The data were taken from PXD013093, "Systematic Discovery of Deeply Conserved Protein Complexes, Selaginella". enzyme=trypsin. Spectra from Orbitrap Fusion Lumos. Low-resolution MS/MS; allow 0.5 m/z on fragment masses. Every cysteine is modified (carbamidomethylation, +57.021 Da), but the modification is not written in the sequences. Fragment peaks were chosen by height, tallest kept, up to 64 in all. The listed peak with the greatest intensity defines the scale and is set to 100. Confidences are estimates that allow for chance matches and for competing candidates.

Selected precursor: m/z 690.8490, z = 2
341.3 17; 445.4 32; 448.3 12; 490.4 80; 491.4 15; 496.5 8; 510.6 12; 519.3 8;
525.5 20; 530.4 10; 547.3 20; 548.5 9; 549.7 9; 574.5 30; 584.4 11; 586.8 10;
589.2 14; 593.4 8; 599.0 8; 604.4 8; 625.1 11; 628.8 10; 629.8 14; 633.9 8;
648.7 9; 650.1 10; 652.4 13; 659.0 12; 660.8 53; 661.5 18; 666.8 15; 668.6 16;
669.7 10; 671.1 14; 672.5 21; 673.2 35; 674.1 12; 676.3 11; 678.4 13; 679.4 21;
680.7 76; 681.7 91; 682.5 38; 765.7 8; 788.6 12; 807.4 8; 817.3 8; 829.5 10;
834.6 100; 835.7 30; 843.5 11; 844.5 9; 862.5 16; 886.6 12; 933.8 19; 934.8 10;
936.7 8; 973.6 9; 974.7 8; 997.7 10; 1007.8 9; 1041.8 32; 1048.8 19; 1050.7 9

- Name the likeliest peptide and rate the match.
  FGQDVFIEAQAR
Conf.: 99%
Alternative assignments: none in contention

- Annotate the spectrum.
  445.4 y4; 448.3 b4; 519.3 a5; 530.4 b5-NH3; 547.3 b5; 548.5 b5 isotope; 574.5 y5; 589.2 y10++; 681.7 precursor-H2O++; 834.6 y7; 835.7 y7 isotope; 933.8 y8; 934.8 y8 isotope; 1048.8 y9

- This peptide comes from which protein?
  Amidase domain-containing protein (SELMODRAFT_234908, D8SRE6), residues 382 to 393; the same sequence is also encoded elsewhere (other genes: 1).